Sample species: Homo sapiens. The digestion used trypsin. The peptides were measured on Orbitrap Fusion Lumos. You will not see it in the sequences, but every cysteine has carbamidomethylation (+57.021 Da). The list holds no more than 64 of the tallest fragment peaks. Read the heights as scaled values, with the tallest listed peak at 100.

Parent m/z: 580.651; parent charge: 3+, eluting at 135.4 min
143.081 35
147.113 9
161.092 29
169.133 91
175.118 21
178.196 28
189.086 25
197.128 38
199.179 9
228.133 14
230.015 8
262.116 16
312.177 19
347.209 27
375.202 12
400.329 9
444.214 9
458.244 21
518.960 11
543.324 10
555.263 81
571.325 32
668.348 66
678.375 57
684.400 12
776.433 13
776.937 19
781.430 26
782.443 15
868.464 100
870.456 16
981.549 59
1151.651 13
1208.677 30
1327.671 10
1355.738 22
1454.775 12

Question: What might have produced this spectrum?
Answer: STPVFGGILSLINEHR, 99%

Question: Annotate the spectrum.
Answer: y1 (175.12), y2 (312.18), y4 (555.26), y5 (668.35), y6 (781.43), y7 (868.46), y8 (981.55), y10 (1151.65), y11 (1208.68), y12 (1355.74), y12^2+ (678.38), y14^2+ (776.43), b2 (189.09), a2 (161.09), internal-PV-CO (169.13), internal-PV (197.13), internal-IN (228.13), internal-FGG (262.12), internal-FGGI (375.20), internal-PVFGGI (571.33), y14^2+ iso1 (776.94)

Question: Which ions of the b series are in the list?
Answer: b2.

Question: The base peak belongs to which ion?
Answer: The m/z 868.464 peak is y7, meaning the last 7 residues (SLINEHR), charge 1+.